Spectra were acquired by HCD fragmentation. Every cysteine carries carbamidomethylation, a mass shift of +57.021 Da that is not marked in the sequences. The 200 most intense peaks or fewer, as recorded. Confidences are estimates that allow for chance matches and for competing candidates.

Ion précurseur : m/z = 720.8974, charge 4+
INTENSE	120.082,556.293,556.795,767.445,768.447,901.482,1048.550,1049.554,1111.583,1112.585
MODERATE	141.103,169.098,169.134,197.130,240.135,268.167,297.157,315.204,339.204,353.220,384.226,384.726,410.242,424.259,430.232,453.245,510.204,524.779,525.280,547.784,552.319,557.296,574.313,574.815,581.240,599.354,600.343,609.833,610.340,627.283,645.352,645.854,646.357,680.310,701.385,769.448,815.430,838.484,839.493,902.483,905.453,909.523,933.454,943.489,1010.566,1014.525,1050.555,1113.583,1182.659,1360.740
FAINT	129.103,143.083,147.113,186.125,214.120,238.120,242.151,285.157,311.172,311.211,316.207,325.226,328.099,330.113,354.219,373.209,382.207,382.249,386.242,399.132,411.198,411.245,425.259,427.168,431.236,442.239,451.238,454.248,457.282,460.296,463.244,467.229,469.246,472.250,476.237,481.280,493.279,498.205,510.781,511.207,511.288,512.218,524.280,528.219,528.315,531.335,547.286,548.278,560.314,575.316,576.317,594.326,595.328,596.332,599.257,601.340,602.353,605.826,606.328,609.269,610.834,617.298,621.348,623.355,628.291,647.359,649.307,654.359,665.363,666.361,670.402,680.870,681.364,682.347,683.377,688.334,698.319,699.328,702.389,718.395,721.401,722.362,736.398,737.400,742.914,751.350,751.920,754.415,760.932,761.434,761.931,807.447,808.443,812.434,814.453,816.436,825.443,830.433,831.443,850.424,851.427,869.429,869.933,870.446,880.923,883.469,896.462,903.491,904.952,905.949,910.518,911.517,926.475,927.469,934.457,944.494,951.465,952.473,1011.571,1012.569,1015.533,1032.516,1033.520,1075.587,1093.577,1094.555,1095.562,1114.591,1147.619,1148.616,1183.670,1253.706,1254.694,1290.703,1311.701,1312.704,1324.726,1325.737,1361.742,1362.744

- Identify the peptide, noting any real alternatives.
  KAFLADPSAFVAAAPVAAATTAAPAAAAAPAK
Est. probability: 99%

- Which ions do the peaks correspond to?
  120.08 imm F, 129.10 y1-H2O+, 141.10 internal AP-CO, 143.08 internal AA, 147.11 y1+, 169.10 internal AP, 169.13 internal PV-CO, 197.13 internal PV, 214.12 internal AAA, 240.14 internal AAP, 242.15 internal VAA, 268.17 internal APV, 285.16 internal AAAA, 311.17 internal AAAP, 315.20 y3+, 316.21 y3+ iso1, 339.20 internal AAPV, 382.21 internal PAAAA, 384.23 y9++, 384.73 y9++ iso1, 386.24 y4+, 410.24 internal PVAAA, 411.25 internal PVAAA iso1, 442.24 b9-H2O++, 451.24 b9++, 453.25 internal PAAAAA, 454.25 internal PAAAAA iso1, 457.28 y5+, 460.30 b4+, 511.29 y6-NH3+, 524.78 b10++, 525.28 b10++ iso1, 528.32 y6+, 531.34 b5+, 574.31 b11++, 574.82 b11++ iso1, 575.32 b11++ iso2, 599.35 y7+, 609.83 b12++, 610.34 b12++ iso1, 645.35 b13++, 645.85 b13++ iso1, 646.36 b13++ iso2, 654.36 y16-NH3++, 680.87 b14++, 751.92 y18-H2O++, 760.93 y18++, 761.43 y18++ iso1, 761.93 y18++ iso2, 767.45 y9+, 768.45 y9+ iso1, 769.45 y9+ iso2, 812.43 b8-H2O+, 814.45 b17++, 838.48 y10+, 839.49 y10+ iso1, 883.47 b9-H2O+, 901.48 b9+, 902.48 b9+ iso1, 903.49 b9+ iso2, 909.52 y11+, 910.52 y11+ iso1, 911.52 y11+ iso2, 1010.57 y12+, 1011.57 y12+ iso1, 1012.57 y12+ iso2, 1048.55 b10+, 1049.55 b10+ iso1, 1050.56 b10+ iso2, 1147.62 b11+, 1148.62 b11+ iso1, 1182.66 y14+, 1183.67 y14+ iso1, 1253.71 y15+, 1324.73 y16+, 1325.74 y16+ iso1, 1360.74 b14+, 1361.74 b14+ iso1, 1362.74 b14+ iso2

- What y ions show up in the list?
  y1, y3, y4, y5, y6, y7, y9, y10, y11, y12, y14, y15, y16 and y18.